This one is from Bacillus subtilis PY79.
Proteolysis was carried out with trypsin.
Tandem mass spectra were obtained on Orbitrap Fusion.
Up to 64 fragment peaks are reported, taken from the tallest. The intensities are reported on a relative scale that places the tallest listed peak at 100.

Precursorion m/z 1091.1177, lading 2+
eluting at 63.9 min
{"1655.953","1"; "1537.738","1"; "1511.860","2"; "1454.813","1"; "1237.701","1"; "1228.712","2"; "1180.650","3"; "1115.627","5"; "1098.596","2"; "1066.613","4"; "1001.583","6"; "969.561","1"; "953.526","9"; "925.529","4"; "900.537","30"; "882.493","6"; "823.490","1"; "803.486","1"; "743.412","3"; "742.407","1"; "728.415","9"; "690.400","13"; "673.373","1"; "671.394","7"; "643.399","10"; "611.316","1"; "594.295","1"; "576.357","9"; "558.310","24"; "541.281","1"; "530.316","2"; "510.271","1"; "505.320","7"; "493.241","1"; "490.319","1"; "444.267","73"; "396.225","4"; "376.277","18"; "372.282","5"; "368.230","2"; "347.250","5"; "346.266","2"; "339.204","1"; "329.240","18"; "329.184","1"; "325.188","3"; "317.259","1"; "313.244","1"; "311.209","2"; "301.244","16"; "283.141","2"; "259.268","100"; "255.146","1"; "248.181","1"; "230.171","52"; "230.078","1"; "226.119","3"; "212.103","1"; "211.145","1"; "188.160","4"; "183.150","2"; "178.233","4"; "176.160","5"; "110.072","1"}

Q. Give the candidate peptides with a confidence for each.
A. (tmt)-VN(deam)NIGPGAINTPINAEK(tmt) (confidence 98%)

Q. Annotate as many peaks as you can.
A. {"376.277": "y1", "505.320": "y2", "576.357": "y3", "690.400": "y4", "803.486": "y5", "900.537": "y6", "1001.583": "y7", "1115.627": "y8", "1228.712": "y9", "329.240": "b1", "444.267": "b2", "558.310": "b3", "671.394": "b4", "728.415": "b5", "882.493": "b7", "953.526": "b8", "1066.613": "b9", "1180.650": "b10", "673.373": "y4-NH3", "1098.596": "y8-NH3", "541.281": "b3-NH3", "301.244": "a1", "530.316": "a3", "643.399": "a4", "925.529": "a8", "183.150": "PI-CO internal", "211.145": "PI internal", "212.103": "GPG internal", "226.119": "PGA internal", "230.078": "N(deam)N internal", "283.141": "GPGA internal", "325.188": "PIN internal", "329.184": "INT internal", "339.204": "PGAI internal", "396.225": "PINA internal", "230.171": "intact tag"}

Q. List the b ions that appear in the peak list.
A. b1, b2, b3, b4, b5, b7, b8, b9 and b10.

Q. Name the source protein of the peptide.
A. Glucose 1-dehydrogenase (gdh, P12310), residues 183 to 199.